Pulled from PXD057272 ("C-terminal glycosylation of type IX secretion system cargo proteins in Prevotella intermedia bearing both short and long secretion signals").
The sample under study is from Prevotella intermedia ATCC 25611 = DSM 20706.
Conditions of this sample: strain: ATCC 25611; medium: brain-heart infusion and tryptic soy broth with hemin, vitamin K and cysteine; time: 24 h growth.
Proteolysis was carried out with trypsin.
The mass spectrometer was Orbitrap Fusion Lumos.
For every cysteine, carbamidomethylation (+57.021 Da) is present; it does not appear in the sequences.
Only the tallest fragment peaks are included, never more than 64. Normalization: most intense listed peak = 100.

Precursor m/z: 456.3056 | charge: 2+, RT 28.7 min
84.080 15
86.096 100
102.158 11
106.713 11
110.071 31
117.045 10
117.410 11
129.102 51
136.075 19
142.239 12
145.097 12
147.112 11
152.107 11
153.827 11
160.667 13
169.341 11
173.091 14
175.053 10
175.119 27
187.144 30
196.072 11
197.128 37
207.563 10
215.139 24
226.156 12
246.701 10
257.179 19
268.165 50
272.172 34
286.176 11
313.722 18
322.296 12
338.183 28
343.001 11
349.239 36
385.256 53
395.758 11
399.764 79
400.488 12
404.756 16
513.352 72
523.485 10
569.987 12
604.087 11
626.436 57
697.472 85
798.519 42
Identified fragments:
y1: 175.12
y2: 272.17
y3: 385.26
y4: 513.35
y4++: 257.18
y5: 626.44
y5++: 313.72
y6: 697.47
y6++: 349.24
y7: 798.52
y7++: 399.76
b2: 215.14
b3: 286.18
b2-H2O: 197.13
b3-H2O: 268.17
a2: 187.14
internal TA-CO: 145.10
internal TA: 173.09
immonium K-NH3: 84.08
immonium L/I: 86.10
Proposed peptide: LTALKLPR
Est. probability: 0.99
Error: +0.3 ppm
Matched intensity: 68%
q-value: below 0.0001
Order not shown by the fragments: none